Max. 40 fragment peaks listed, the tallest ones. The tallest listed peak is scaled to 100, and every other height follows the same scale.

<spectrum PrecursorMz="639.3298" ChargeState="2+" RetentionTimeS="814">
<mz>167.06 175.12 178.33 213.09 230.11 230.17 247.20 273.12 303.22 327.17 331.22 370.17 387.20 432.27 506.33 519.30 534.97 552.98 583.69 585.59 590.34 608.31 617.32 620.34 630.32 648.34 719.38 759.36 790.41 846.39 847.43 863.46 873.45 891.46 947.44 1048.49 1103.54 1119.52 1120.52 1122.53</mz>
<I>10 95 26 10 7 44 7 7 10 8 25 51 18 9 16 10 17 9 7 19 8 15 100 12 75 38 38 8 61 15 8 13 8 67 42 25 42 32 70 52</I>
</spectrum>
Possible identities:
1) [TMT6plex]-TTSEAATPN[Deamidated]R: 99%
Mods: a TMT 6/10/11-plex tag on the N-terminus and deamidation on N9
Chemical formula: C49[13C]4H89N14[15N]O21
Bond coverage: 8 of 9
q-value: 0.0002
Source protein: Myomesin 2 (Myom2, Q14BI5)
Order not shown by the fragments: P8-N9
Assigned peaks: 175.12 is y1; 213.09 is int. PN[Deamidated]; 230.17 is whole tag; 273.12 is y2-NH3; 303.22 is a1; 331.22 is b1; 370.17 is y3-NH3; 387.20 is y3; 432.27 is b2; 519.30 is b3; 620.34 is a4; 630.32 is y6; 648.34 is b4; 719.38 is b5; 759.36 is y7; 790.41 is b6; 846.39 is y8; 863.46 is a7; 873.45 is b7-H2O; 891.46 is b7; 947.44 is y9; 1103.54 is b9

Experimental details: Species: Mus musculus. Enzyme used for proteolysis: trypsin. Note that the instrument was Orbitrap Fusion Lumos.